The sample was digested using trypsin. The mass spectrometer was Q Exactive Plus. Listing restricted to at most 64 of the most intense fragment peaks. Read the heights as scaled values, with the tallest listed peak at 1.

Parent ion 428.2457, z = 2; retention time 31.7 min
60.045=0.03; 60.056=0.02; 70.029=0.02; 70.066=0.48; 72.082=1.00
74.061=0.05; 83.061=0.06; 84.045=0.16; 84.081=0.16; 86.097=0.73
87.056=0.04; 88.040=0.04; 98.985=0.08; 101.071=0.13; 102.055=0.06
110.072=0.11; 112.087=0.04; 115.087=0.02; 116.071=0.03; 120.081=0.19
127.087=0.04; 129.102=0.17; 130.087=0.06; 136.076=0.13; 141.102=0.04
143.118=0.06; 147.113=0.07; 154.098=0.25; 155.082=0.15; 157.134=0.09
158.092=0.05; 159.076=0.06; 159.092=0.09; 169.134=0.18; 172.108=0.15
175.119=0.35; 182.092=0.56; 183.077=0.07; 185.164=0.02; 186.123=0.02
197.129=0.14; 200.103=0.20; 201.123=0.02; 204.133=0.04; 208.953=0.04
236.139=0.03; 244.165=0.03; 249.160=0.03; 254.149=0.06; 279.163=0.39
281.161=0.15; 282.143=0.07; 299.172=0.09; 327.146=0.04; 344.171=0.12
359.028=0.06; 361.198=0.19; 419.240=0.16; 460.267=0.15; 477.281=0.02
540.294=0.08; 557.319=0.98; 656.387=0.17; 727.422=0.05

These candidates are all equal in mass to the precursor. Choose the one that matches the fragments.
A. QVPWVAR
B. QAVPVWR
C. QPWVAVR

Answer: B

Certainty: near certain, 99%
Annotation: 175.119 is y1, 361.198 is y2, 460.267 is y3, 557.319 is y4, 279.163 is y4^2, 656.387 is y5, 727.422 is y6, 200.103 is b2, 299.172 is b3, 158.092 is y1-NH3, 344.171 is y2-NH3, 540.294 is y4-NH3, 182.092 is b2-H2O, 183.077 is b2-NH3, 281.161 is b3-H2O, 282.143 is b3-NH3, 477.281 is b5-H2O, 101.071 is a1, 172.108 is a2, 419.240 is parent-H2O^2, 169.134 is int(VP-CO), 197.129 is int(VP), 70.066 is imm P, 72.082 is imm V, 84.045 is imm Q-NH3, 112.087 is imm R-NH3, 159.092 is imm W